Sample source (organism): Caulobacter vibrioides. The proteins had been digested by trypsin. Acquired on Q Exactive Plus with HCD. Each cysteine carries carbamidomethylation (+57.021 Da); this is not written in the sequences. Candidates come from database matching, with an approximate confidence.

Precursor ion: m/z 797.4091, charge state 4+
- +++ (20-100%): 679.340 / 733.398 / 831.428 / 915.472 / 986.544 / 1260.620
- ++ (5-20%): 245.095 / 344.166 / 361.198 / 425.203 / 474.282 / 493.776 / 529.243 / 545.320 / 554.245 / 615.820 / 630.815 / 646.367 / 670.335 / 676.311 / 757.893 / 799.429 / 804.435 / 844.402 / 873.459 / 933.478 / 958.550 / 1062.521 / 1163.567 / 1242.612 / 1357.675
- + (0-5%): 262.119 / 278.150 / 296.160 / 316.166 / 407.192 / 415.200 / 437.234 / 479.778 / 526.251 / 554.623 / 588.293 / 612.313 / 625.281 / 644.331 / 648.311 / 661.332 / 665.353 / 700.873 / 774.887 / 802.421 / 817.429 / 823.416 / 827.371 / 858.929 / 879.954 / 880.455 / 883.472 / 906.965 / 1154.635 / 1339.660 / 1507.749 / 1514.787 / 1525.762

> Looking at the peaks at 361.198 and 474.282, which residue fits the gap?
The observed gap, 113.084, agrees with the residue mass of leucine or isoleucine (L/I), 113.084.

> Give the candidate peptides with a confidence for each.
  RKGMDTLALPM(ox)VANFPAPPTEEASTAIWR, firm

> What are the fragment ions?
679.340: y12^2; 986.544: b9; 1260.620: y11; 831.428: b15^2; 915.472: b17^2; 733.398: y6; 670.335: y12-H2O^2; 804.435: y7; 757.893: b14^2; 933.478: y8; 1357.675: y12; 873.459: b8; 344.166: int(PM(ox)V); 676.311: int(PM(ox)VANF); 1062.521: y9; 554.245: int(PPTEE); 646.367: y5; 545.320: y4; 1163.567: y10; 245.095: int(PM(ox)); 630.815: y11^2; 474.282: y3; 958.550: a9; 361.198: y2; 425.203: int(PPTE); 529.243: int(PM(ox)VAN); 615.820: b11^2; 1242.612: y11-H2O; 493.776: b9^2; 296.160: int(PPT); 415.200: int(PM(ox)VA); 700.873: b13^2; 665.353: b12^2; 1525.762: y14; 588.293: b5; 278.150: int(PPT-H2O); 554.623: b15^3; 316.166: int(FPA); 802.421: b7; 1339.660: y12-H2O; 625.281: int(PPTEEA); 437.234: b8^2; 906.965: b17-NH3^2; 880.455: b16^2 13C; 262.119: int(NF); 1507.749: y14-H2O; 1514.787: b14; 879.954: b16^2